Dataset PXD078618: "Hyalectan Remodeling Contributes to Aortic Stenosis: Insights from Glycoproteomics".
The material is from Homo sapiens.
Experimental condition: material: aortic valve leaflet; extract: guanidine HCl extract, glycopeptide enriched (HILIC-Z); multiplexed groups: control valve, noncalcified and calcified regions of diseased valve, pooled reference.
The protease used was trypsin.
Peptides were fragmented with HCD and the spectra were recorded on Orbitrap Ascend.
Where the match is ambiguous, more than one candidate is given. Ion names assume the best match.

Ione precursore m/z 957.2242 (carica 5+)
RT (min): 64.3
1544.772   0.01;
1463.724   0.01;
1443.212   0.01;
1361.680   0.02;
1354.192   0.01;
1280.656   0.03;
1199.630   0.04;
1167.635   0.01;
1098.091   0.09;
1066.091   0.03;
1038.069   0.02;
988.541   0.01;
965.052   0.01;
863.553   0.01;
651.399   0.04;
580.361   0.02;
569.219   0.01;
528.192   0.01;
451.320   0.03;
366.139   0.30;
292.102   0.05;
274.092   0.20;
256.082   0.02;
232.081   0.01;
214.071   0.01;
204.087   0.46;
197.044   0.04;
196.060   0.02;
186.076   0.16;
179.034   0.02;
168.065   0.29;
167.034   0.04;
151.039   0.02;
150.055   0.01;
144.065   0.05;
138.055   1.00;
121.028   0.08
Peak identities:
451.32 y1
580.36 y2
651.40 y3
863.55 y5
138.06 oxonium HexNAc fragment
144.07 oxonium HexNAc fragment
168.07 oxonium HexNAc-2H2O
186.08 oxonium HexNAc-H2O
204.09 oxonium HexNAc
274.09 oxonium NeuAc-H2O
292.10 oxonium NeuAc
366.14 oxonium HexHexNAc
528.19 oxonium Hex2HexNAc
1098.09 Y1++
1199.63 Y2++
1280.66 Y3++
1361.68 Y4++
Suggested sequence: [+304.2071]-NM[+15.9949]TLFSDLVAEK[+304.2071] plus an N-glycan near 2790 Da; its composition is open 90%